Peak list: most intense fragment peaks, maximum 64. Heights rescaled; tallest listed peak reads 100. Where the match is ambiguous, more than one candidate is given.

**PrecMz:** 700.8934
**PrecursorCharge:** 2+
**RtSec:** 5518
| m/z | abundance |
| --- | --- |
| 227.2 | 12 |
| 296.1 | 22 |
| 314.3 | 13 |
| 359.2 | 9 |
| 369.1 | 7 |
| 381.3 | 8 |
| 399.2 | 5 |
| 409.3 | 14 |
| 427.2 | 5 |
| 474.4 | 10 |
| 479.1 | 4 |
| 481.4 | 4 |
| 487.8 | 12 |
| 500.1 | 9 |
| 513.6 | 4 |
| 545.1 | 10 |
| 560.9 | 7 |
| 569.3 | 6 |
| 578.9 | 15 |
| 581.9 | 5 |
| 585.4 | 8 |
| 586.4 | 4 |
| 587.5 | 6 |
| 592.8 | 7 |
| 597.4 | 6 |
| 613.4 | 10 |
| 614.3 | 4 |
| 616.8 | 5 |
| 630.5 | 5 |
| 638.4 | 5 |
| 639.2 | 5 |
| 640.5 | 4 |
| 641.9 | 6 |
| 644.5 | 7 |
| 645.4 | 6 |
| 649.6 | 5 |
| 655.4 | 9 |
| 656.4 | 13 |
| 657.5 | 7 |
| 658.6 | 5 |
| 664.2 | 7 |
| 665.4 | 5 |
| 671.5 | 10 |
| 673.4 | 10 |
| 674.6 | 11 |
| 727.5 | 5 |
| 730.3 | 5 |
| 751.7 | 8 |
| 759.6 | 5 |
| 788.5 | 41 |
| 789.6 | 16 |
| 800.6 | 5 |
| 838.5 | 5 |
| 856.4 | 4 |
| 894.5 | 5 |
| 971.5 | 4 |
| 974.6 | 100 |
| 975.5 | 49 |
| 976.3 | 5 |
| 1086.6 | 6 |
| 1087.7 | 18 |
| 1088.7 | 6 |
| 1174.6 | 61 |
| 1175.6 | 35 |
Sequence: ILSIWDQADIVK
Reliability: 0.99
Also possible: n/a
Modifications: none
Formula: C65H105N15O19
Error: +0.8 ppm
Intensity explained: 72%
Bond coverage: 9 of 11
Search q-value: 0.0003
Observed mass: 1399.772 Da
Stretches of unproven order: I10-K12
Identified fragments: 974.6 [y8] | 1174.6 [y10] | 975.5 [y8 isotope] | 788.5 [y7] | 1175.6 [y10 isotope] | 296.1 [b3-18] | 1087.7 [y9] | 789.6 [y7 isotope] | 578.9 [y10-18^2] | 409.3 [b4-18] | 656.4 [y6-17] | 314.3 [b3] | 487.8 [y8^2] | 227.2 [b2] | 673.4 [y6] | 613.4 [b5] | 545.1 [y5] | 474.4 [y4] | 655.4 [y6-18] | 359.2 [y3] | 585.4 [a5] | 657.5 [y6-17 isotope] | 644.5 [y11^2] | 1088.7 [y9 isotope] | 427.2 [b4] | 838.5 [b7-18] | 399.2 [a4] | 856.4 [b7] | 614.3 [b5 isotope]

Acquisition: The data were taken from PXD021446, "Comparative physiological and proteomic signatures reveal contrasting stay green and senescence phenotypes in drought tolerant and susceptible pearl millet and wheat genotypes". The study's record names Triticum aestivum and [Pennisetum] glaucum subsp. monodii. The sample: extract: total protein, SDS-PAGE pre-fractionated, in-gel tryptic digest. Proteins were subjected to digestion with trypsin. Instrument = LTQ Orbitrap Elite; fragmentation = CID. Fragments were measured at unit resolution, so match them within 0.5 m/z.